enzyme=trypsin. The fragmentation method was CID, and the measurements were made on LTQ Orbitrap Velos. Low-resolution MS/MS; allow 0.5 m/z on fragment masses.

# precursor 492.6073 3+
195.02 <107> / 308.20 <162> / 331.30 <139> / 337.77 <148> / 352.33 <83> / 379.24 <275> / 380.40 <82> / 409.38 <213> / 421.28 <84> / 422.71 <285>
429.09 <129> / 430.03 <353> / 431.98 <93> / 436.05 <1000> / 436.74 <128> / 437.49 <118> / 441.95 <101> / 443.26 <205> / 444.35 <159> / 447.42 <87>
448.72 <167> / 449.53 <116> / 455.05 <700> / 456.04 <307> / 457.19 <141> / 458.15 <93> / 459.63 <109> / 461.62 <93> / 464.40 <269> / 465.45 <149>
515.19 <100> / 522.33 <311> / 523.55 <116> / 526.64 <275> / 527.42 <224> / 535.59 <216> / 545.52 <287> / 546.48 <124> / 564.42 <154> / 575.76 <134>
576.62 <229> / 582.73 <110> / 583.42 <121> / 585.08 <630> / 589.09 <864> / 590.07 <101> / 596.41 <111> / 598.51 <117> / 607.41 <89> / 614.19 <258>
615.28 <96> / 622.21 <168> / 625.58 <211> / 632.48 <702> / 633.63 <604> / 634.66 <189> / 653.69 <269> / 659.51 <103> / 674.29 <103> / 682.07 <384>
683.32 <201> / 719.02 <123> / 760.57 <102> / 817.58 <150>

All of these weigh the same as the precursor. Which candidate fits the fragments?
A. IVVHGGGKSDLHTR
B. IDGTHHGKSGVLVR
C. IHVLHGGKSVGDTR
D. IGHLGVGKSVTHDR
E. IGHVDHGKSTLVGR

Answer: E

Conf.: 0.99
Assignments: 436.05 (y12^3), 632.48 (y6), 455.05 (y13^3), 585.08 (y11^2), 682.07 (y13^2), 522.33 (b5), 545.52 (y5), 422.71 (b8^2), 653.69 (y12^2), 535.59 (y10^2), 409.38 (y8^2), 308.20 (b3), 817.58 (y8), 331.30 (y3), 546.48 (y5+i), 659.51 (b6), 760.57 (y7)